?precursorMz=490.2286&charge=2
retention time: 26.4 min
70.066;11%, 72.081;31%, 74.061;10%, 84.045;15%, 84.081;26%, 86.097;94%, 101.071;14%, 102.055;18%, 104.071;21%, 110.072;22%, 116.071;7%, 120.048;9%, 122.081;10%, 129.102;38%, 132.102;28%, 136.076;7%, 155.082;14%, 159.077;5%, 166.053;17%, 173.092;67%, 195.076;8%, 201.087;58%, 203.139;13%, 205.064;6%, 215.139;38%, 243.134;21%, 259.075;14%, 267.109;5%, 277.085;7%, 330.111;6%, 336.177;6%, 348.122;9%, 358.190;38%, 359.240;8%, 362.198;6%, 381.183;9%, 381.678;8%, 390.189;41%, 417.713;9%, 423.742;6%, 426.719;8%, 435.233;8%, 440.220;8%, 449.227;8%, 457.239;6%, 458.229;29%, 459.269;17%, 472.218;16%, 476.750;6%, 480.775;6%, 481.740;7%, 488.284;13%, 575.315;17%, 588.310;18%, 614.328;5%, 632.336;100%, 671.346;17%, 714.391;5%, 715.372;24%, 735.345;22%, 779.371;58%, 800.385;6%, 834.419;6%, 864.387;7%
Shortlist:
  AEM[Oxidation]GSERAL (confident, 99%)
Mods: oxidation on M3; Calculated monoisotopic mass: 978.4440 Da; Explained intensity: 57%; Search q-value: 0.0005; Protein match: Zinc finger protein Aiolos (IKZF3, Q9UKT9); Position in protein: 246-254; Species: Homo sapiens; Observed mass: 978.443 Da; Order taken from the database: A1-E2
Peaks accounted for:
70.066;11% (unassigned), 72.081;31% (unassigned), 74.061;10% (unassigned), 84.045;15% (imm(E-H2O)), 84.081;26% (unassigned), 86.097;94% (imm(L/I)), 101.071;14% (unassigned), 102.055;18% (imm(E)), 104.071;21% (unassigned), 110.072;22% (unassigned), 116.071;7% (unassigned), 120.048;9% (unassigned), 122.081;10% (unassigned), 129.102;38% (unassigned), 132.102;28% (y1), 136.076;7% (unassigned), 155.082;14% (unassigned), 159.077;5% (unassigned), 166.053;17% (unassigned), 173.092;67% (a2), 195.076;8% (unassigned), 201.087;58% (b2), 203.139;13% (y2), 205.064;6% (int. M[Oxidation]G), 215.139;38% (unassigned), 243.134;21% (unassigned), 259.075;14% (int. EM[Oxidation]-H2O), 267.109;5% (unassigned), 277.085;7% (int. EM[Oxidation]), 330.111;6% (b3-H2O), 336.177;6% (unassigned), 348.122;9% (b3), 358.190;38% (y7-CH4SO^2), 359.240;8% (y3), 362.198;6% (unassigned), 381.183;9% (y7-H2O^2), 381.678;8% (y7-NH3^2), 390.189;41% (y7^2), 417.713;9% (unassigned), 423.742;6% (unassigned), 426.719;8% (unassigned), 435.233;8% (unassigned), 440.220;8% (unassigned), 449.227;8% (unassigned), 457.239;6% (unassigned), 458.229;29% (prec-CH4SO^2), 459.269;17% (unassigned), 472.218;16% (unassigned), 476.750;6% (unassigned), 480.775;6% (unassigned), 481.740;7% (unassigned), 488.284;13% (y4), 575.315;17% (y5), 588.310;18% (unassigned), 614.328;5% (y6-H2O), 632.336;100% (y6), 671.346;17% (unassigned), 714.391;5% (unassigned), 715.372;24% (y7-CH4SO), 735.345;22% (unassigned), 779.371;58% (y7), 800.385;6% (unassigned), 834.419;6% (unassigned), 864.387;7% (unassigned)

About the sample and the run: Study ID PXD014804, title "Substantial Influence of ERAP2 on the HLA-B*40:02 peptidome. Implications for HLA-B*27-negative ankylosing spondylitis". Organism of origin: Homo sapiens. The sample: strain: HMy2.C1R transfected with HLA-B*40:02; material: B lymphoblastoid cells; extract: HLA class I-bound peptides (W6/32 immunoaffinity, acid elution). No digest: the peptides were measured without adding a protease. Acquired on Q Exactive with HCD.